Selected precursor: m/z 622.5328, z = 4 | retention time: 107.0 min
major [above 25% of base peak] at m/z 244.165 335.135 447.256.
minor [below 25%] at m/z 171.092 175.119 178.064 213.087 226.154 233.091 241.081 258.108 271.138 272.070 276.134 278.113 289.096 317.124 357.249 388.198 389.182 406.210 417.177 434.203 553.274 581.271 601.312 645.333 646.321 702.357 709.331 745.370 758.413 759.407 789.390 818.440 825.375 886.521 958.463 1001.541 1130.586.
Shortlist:
  YNGVFQEC[Carbamidomethyl]C[Carbamidomethyl]QAEDKGAC[Carbamidomethyl]LLPK | 99%
Modified residues: carbamidomethylation on C8, carbamidomethylation on C9 and carbamidomethylation on C17
Molecular formula: C105H163N29O35S3
Precursor mass error: -0.3 ppm
Backbone bonds with an ion: 12 of 20
Protein match: Albumin (ALB, P02769)
Protein positions: 184-204
Taxon: Bos taurus
Measured neutral mass: 2486.102 Da
Explained peaks: 226.154 (y2-H2O+) | 244.165 (y2+) | 258.108 (QE internal) | 271.138 (NGV internal) | 276.134 (FQ internal) | 278.113 (b2+) | 289.096 (C[Carbamidomethyl]Q internal) | 317.124 (b3-H2O+) | 335.135 (b3+) | 357.249 (y3+) | 406.210 (a4+) | 417.177 (b4-NH3+) | 434.203 (b4+) | 553.274 (a5+) | 581.271 (b5+) | 601.312 (y11++) | 709.331 (b6+) | 825.375 (y14++) | 886.521 (y8+) | 1001.541 (y9+) | 1130.586 (y10+)

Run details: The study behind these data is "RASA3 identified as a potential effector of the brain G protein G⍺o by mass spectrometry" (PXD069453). This one is from Mus musculus. Conditions of this sample: material: whole brain lysate immunoprecipitate; treatment: anti-Gαo IP, GTPγS; dose: 100 µM nucleotide; extract: gel plug in-gel tryptic digest. Digestion: trypsin. Mass spectrometer Q Exactive Plus, fragmentation HCD.